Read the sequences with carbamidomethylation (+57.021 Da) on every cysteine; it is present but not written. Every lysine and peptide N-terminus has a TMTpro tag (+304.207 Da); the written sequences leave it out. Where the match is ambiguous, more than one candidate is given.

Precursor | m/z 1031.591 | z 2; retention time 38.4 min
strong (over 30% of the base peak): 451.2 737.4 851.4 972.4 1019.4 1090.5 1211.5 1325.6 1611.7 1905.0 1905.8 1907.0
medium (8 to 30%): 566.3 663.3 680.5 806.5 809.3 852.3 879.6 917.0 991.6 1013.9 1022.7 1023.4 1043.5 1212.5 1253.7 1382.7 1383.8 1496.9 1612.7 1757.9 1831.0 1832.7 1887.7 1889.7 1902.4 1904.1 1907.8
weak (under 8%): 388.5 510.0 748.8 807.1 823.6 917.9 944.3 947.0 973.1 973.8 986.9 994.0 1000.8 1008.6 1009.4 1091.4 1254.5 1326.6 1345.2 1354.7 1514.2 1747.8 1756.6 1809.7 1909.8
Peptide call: KNPAAYENDK
Estimated confidence: firm
PTMs: only the fixed ones; Intensity explained: 59%; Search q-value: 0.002; Taxon: Homo sapiens; Observed mass: 2061.167 Da
Peak identities:
ion	m/z
b(9)+	1611.7
b(2)+	851.4
y(8)+	1211.5
y(1)+	451.2
b(5)+	1090.5
y(9)+	1325.6
b(1)+	737.4
y(5)+	972.4
b(4)+	1019.4
b(7)+	1382.7
b(6)+	1253.7
b(8)+	1496.9
y(4)+	809.3
b(9)++	806.5
b(2)+ isotope	852.3
prec-H2O++	1022.7
y(6)+	1043.5
b(9)+ isotope	1612.7
y(8)+ isotope	1212.5
b(7)+ isotope	1383.8
a(4)+	991.6
y(3)-NH3+ or y(9)++	663.3
y(2)+	566.3
b(6)+ isotope	1254.5
b(5)+ isotope	1091.4
b(8)++	748.8
a(2)+	823.6
a(7)+	1354.7
y(9)+ isotope	1326.6

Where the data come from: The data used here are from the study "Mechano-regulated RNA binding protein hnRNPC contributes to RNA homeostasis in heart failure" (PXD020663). Biological source: Homo sapiens. The enzyme used for digestion was trypsin. The instrument was Orbitrap Fusion Lumos, and the fragmentation method was CID. Fragments were measured at unit resolution, so match them within 0.5 m/z.